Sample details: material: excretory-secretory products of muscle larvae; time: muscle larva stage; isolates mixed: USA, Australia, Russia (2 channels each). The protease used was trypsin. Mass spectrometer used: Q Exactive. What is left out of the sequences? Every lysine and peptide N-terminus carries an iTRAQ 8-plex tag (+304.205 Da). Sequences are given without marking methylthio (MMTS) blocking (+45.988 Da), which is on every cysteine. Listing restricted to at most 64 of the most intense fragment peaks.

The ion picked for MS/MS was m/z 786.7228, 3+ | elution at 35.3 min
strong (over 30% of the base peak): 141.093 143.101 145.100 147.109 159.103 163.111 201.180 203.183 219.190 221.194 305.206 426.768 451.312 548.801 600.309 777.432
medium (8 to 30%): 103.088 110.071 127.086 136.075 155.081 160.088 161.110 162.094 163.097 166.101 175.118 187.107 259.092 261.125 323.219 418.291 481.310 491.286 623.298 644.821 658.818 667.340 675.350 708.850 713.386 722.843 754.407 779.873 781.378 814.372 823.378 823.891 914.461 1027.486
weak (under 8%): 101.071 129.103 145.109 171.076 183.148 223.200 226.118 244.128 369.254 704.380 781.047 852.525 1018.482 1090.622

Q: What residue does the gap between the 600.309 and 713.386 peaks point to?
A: The interval measures 113.077 and matches leucine or isoleucine (L/I), residue mass 113.084.

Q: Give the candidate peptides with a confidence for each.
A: KDEDCAQNSICK, 99%

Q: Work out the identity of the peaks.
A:
| m/z | ion |
|---|---|
| 548.80 | b4^2+ |
| 600.31 | y2 |
| 451.31 | y1 |
| 426.77 | b2^2+ |
| 305.21 | cleaved tag |
| 722.84 | b7^2+ |
| 779.87 | b8^2+ |
| 623.30 | b5^2+ |
| 814.37 | b9-H2O^2+ |
| 658.82 | b6^2+ |
| 491.29 | b3^2+ |
| 781.38 | prec-NH3^3+ M+1 |
| 914.46 | y5 |
| 823.38 | b9^2+ |
| 713.39 | y3 |
| 852.53 | b2 |
| 369.25 | b1^2+ |
| 781.05 | prec-NH3^3+ |
| 101.07 | Imm-Q |

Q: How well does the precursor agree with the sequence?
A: The calculated value is m/z 786.7278, and the resulting error is -6.4 ppm.

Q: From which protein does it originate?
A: Halomucin (hmu, A0A0V1K2C2), residues 225 to 236.